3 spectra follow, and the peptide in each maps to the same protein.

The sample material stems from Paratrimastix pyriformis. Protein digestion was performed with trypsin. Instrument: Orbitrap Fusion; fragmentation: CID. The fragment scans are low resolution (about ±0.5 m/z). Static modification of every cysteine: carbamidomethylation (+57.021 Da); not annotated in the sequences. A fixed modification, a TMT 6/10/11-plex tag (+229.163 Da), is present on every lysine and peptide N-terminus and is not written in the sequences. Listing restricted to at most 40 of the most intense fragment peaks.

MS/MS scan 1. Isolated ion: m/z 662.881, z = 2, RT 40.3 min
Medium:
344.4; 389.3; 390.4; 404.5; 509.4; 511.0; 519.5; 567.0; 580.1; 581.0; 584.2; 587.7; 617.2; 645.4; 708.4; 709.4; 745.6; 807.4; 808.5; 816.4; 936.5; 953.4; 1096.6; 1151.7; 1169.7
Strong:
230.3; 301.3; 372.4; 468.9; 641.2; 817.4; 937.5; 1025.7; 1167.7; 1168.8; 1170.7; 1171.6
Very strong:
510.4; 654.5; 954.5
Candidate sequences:
  AAHAQVETLR	0.99
Fragment matches:
y(3): 389.3
y(5): 617.2
y(6): 745.6
y(7): 816.4
y(8): 953.4
b(1): 301.3
b(2): 372.4
b(3): 509.4
b(4): 580.1
b(5): 708.4
b(6): 807.4
b(6)²⁺: 404.5
b(7): 936.5
b(7)²⁺: 468.9
b(8)²⁺: 519.5
a(2): 344.4

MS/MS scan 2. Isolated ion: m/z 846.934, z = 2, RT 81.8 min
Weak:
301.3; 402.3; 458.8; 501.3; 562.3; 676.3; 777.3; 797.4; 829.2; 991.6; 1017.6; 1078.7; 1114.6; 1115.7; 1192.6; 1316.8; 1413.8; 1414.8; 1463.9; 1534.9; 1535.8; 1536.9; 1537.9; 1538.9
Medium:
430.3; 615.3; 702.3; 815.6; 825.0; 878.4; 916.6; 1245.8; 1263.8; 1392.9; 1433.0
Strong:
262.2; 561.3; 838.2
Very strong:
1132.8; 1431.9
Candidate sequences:
  AEANSLTTDLADSR	0.99
Fragment matches:
y(2): 262.2
y(5): 561.3
y(6): 676.3
y(7): 777.3
y(8): 878.4
y(9): 991.6
y(10): 1078.7
y(11): 1192.6
y(12): 1263.8
y(13): 1392.9
b(1): 301.3
b(2): 430.3
b(3): 501.3
b(4): 615.3
b(5): 702.3
b(6): 815.6
b(7): 916.6
b(8): 1017.6
b(9): 1132.8
b(10): 1245.8
b(11): 1316.8
b(12): 1431.9
b(6)-H2O: 797.4
b(9)-H2O: 1114.6
b(12)-H2O: 1413.8
b(12)-NH3: 1414.8
a(2): 402.3
parent-H2O²⁺: 838.2
y(5) 13C: 562.3
b(12) 13C: 1433.0

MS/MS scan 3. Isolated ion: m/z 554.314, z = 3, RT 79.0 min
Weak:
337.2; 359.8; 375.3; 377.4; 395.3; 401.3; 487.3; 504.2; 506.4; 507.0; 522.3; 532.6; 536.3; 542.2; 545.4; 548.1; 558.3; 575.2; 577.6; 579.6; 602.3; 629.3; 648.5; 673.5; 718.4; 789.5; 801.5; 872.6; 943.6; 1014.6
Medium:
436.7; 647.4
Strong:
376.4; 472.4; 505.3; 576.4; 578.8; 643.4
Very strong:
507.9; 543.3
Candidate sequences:
  DSVAAQAAAAAEK	0.99
Fragment matches:
y(1): 376.4
y(2): 505.3
y(3): 576.4
y(4): 647.4
y(5): 718.4
b(5)²⁺: 337.2
b(6)²⁺: 401.3
b(7): 872.6
b(7)²⁺: 436.7
b(8)²⁺: 472.4
b(9)²⁺: 507.9
b(10)²⁺: 543.3
b(11)²⁺: 578.8
b(12)²⁺: 643.4
y(2)-H2O: 487.3
y(1) 13C: 377.4
y(2) 13C: 506.4
y(4) 13C: 648.5

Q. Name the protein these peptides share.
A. Uncharacterized protein (PAPYR_6897, A0ABQ8UGV2).